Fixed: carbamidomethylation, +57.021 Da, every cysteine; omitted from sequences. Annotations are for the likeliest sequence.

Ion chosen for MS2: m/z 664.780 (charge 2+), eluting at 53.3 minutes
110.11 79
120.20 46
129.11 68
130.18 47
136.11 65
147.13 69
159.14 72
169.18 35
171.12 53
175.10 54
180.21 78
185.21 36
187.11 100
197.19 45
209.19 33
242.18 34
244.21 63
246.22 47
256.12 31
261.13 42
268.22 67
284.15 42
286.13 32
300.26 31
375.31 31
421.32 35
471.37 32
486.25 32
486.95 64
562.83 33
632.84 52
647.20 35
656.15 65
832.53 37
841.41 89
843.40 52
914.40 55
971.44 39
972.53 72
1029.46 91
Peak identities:
147.13: y1 +K
843.40: y7
914.40: y8 +A
971.44: y9 +G
244.21: b2 +EN
486.25: b5 +NGA
129.11: y1-H2O
656.15: p-H2O^2
110.11: Imm-H
Top hit: ENNGASEHPMDK
Confidence: highly likely
Monoisotopic mass: 1327.5463 Da; Share of listed intensity explained: 25%; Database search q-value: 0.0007; Observed mass: 1327.545 Da; Order not fixed by the main ion series: E1-N2, S6-D11

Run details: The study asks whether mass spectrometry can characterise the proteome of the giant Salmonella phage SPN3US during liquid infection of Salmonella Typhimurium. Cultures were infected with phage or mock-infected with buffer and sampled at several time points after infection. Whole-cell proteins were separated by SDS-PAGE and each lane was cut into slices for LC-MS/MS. Proteins were subjected to digestion with trypsin. Acquisition instrument: Orbitrap Fusion Lumos. Fragments were measured at unit resolution, so match them within 0.5 m/z.